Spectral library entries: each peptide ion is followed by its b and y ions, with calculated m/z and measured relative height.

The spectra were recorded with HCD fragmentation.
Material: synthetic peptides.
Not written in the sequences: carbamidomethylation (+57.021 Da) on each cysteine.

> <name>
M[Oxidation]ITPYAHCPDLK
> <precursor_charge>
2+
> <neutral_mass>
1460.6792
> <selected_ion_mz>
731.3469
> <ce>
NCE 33
(147.113 225) y1
(260.197 537) y2
(261.127 940) b2
(362.174 583) b3
(472.277 349) y4
(550.763 276) y9(2+)
(769.366 283) y6
(840.403 273) y7
(990.417 29) b8
(1003.467 141) y8
(1100.519 999) y9
(1201.567 311) y10

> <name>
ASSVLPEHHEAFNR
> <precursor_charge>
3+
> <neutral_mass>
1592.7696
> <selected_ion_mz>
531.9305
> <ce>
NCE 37
(159.076 123) b2
(175.119 85) y1
(246.108 31) b3
(289.162 36) y2
(345.177 22) b4
(387.188 198) y6(2+)
(436.230 52) y3
(455.718 547) y7(2+)
(507.267 222) y4
(520.239 101) y8(2+)
(568.765 999) y9(2+)
(625.307 306) y10(2+)
(636.310 392) y5
(674.841 19) y11(2+)
(718.357 41) y12(2+)
(761.873 11) y13(2+)
(773.369 549) y6
(910.428 175) y7
(1039.470 89) y8
(1136.523 309) y9
(1249.607 23) y10

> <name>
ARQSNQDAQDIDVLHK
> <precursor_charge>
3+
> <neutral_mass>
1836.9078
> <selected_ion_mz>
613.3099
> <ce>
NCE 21
(147.113 208) y1
(228.146 35) b2
(284.172 193) y2
(343.172 119) b6(2+)
(362.721 184) y6(2+)
(397.256 133) y3
(400.686 611) b7(2+)
(420.235 122) y7(2+)
(436.204 690) b8(2+)
(484.264 374) y8(2+)
(496.324 182) y4
(500.234 443) b9(2+)
(519.783 400) y9(2+)
(557.279 170) b5
(557.747 662) b10(2+)
(577.296 55) y10(2+)
(611.351 615) y5
(614.289 999) b11(2+)
(671.803 296) b12(2+)
(685.338 178) b6
(721.337 148) b13(2+)
(724.435 390) y6
(777.879 64) b14(2+)
(800.365 443) b7
(839.462 962) y7
(846.408 373) b15(2+)
(871.402 456) b8
(967.521 627) y8
(999.460 67) b9
(1038.558 175) y9
(1114.487 177) b10
(1153.585 52) y10

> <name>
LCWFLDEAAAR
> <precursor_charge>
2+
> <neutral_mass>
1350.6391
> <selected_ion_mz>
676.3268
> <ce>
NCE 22
(175.119 42) y1
(246.156 66) y2
(274.122 999) b2
(317.193 72) y3
(388.230 69) y4
(446.730 2) y8(2+)
(460.201 218) b3
(517.273 89) y5
(539.769 119) y9(2+)
(607.270 128) b4
(619.785 249) y10(2+)
(632.300 281) y6
(720.354 59) b5
(745.384 278) y7
(835.381 18) b6
(892.452 300) y8
(964.423 10) b7
(1035.460 12) b8
(1078.532 600) y9
(1106.498 11) b9
(1177.535 7) b10
(1238.562 10) y10

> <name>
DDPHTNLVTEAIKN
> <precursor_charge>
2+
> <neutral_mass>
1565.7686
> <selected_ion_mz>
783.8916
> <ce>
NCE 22
(133.061 35) y1
(261.156 78) y2
(374.240 21) y3
(445.277 24) y4
(465.173 28) b4
(597.275 24) b11(2+)
(653.817 30) b12(2+)
(668.865 999) y12(2+)
(717.865 51) b13(2+)
(726.378 40) y13(2+)
(1193.543 30) b11
(1306.627 65) b12

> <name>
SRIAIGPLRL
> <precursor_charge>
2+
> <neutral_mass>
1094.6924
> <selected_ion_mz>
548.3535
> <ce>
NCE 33
(132.102 165) y1
(244.140 405) b2
(271.176 259) b5(2+)
(288.203 68) y2
(299.687 40) b6(2+)
(348.214 146) b7(2+)
(357.224 105) b3
(428.262 137) b4
(482.806 673) b9(2+)
(498.340 131) y4
(504.837 51) y9(2+)
(541.346 387) b5
(555.361 924) y5
(598.367 696) b6
(668.445 339) y6
(695.420 37) b7
(739.482 882) y7
(808.504 382) b8
(852.567 999) y8

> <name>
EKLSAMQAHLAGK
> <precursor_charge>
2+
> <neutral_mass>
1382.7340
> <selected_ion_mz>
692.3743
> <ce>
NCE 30
(147.113 144) y1
(204.134 111) y2
(258.145 84) b2
(275.171 102) y3
(371.229 177) b3
(388.255 51) y4
(525.314 96) y5
(563.805 57) y11(2+)
(596.352 56) y6
(660.339 999) b6
(855.451 94) y8
(926.488 151) y9
(996.493 57) b9
(1013.520 300) y10
(1109.577 71) b10
(1126.604 189) y11

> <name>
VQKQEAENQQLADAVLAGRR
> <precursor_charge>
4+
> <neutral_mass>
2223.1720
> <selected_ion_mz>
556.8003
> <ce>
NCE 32
(130.085 2) y3(3+)
(175.119 84) y1
(228.134 231) b2
(230.143 9) y4(2+)
(242.648 4) b4(2+)
(286.685 26) y5(2+)
(307.169 17) b5(2+)
(310.182 3) y9(3+)
(336.219 22) y6(2+)
(342.687 34) b6(2+)
(347.877 9) y10(3+)
(356.229 20) b3
(371.738 383) y7(2+)
(388.242 23) y3
(390.563 5) y11(3+)
(407.209 38) b7(2+)
(429.251 196) y8(2+)
(433.249 8) y12(3+)
(459.279 37) y4
(464.230 66) b8(2+)
(464.770 759) y9(2+)
(471.264 16) y13(3+)
(484.288 45) b4
(521.312 999) y10(2+)
(528.259 83) b9(2+)
(572.363 36) y5
(585.341 579) y11(2+)
(592.289 18) b10(2+)
(613.330 46) b5
(649.370 182) y12(2+)
(666.356 132) y18(3+)
(671.431 6) y6
(684.367 37) b6
(706.392 174) y13(2+)
(709.042 11) y19(3+)
(742.468 27) y7
(770.913 50) y14(2+)
(806.432 34) y15(2+)
(813.410 41) b7
(857.495 6) y8
(870.953 43) y16(2+)
(927.453 33) b8
(934.982 42) y17(2+)
(1055.512 11) b9

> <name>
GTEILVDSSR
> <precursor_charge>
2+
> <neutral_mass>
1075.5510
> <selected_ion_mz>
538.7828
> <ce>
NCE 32
(159.076 117) b2
(175.119 306) y1
(288.119 434) b3
(349.183 268) y3
(401.203 84) b4
(464.210 337) y4
(563.278 657) y5
(676.362 999) y6
(789.446 392) y7
(918.489 103) y8

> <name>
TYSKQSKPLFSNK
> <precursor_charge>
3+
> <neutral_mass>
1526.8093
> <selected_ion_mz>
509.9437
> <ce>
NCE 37
(147.113 290) y1
(261.156 381) y2
(265.118 315) b2
(348.188 539) y3
(352.150 70) b3
(353.200 370) y6(2+)
(417.248 44) y7(2+)
(460.745 10) b8(2+)
(480.245 34) b4
(495.256 742) y4
(517.287 12) b9(2+)
(524.793 56) y9(2+)
(588.840 94) y10(2+)
(608.340 347) y5
(632.356 269) y11(2+)
(691.359 8) b12(2+)
(695.336 54) b6
(705.393 999) y6
(713.888 50) y12(2+)
(823.431 27) b7
(833.488 71) y7
(920.520 185) y8
(1048.579 89) y9

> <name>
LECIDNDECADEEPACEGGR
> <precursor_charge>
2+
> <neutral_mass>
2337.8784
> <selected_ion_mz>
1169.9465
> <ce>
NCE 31
(175.119 38) y1
(232.140 29) y2
(243.134 89) b2
(289.162 179) y3
(403.165 323) b3
(418.204 99) y4
(516.249 23) b4
(578.235 119) y5
(631.276 38) b5
(649.272 52) y6
(745.319 12) b6
(746.325 999) y7
(860.345 32) b7
(875.368 182) y8
(989.388 16) b8
(1004.410 177) y9
(1113.404 5) y19(2+)
(1119.437 182) y10
(1190.474 170) y11
(1220.456 5) b10
(1335.483 9) b11
(1350.505 182) y12
(1464.525 4) b12
(1479.547 108) y13
(1593.568 8) b13
(1594.574 70) y14
(1708.617 59) y15
(1823.644 89) y16
(1936.728 19) y17

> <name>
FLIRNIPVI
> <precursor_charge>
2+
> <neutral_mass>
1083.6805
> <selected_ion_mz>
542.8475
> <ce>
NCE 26
(132.102 211) y1
(231.170 22) y2
(261.160 84) b2
(322.698 10) b5(2+)
(328.223 430) y3
(374.244 6) b3
(379.240 310) b6(2+)
(427.766 739) b7(2+)
(441.307 7) y4
(469.313 12) y8(2+)
(477.300 76) b8(2+)
(530.345 11) b4
(644.388 74) b5
(711.451 50) y6
(757.472 999) b6
(824.535 172) y7
(937.619 15) y8
(953.593 497) b8

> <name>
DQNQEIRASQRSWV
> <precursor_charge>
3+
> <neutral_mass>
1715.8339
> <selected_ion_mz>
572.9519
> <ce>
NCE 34
(118.086 131) y1
(244.093 250) b2
(304.166 23) y2
(358.136 44) b3
(478.233 21) b8(2+)
(495.267 227) y8(2+)
(547.299 29) y4
(551.809 427) y9(2+)
(616.331 306) y10(2+)
(663.829 12) b11(2+)
(675.357 33) y5
(680.360 347) y11(2+)
(707.345 10) b12(2+)
(737.381 999) y12(2+)
(762.389 44) y6
(801.411 13) y13(2+)
(833.426 45) y7

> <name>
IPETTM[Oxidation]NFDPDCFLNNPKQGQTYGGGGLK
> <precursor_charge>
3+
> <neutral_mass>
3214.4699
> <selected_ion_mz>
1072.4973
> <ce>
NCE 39
(147.113 501) y1
(211.144 408) b2
(260.197 153) y2
(317.218 233) y3
(340.187 283) b3
(374.240 361) y4
(431.261 429) y5
(441.234 139) b4
(488.283 999) y6
(542.282 81) b5
(597.317 102) y12(2+)
(645.844 131) y13(2+)
(651.346 557) y7
(689.317 78) b6
(752.394 519) y8
(880.452 79) y9
(937.474 804) y10
(950.429 67) b8
(1193.627 126) y12
(1290.680 546) y13
(1404.723 106) y14
(1518.766 146) y15
(1631.850 43) y16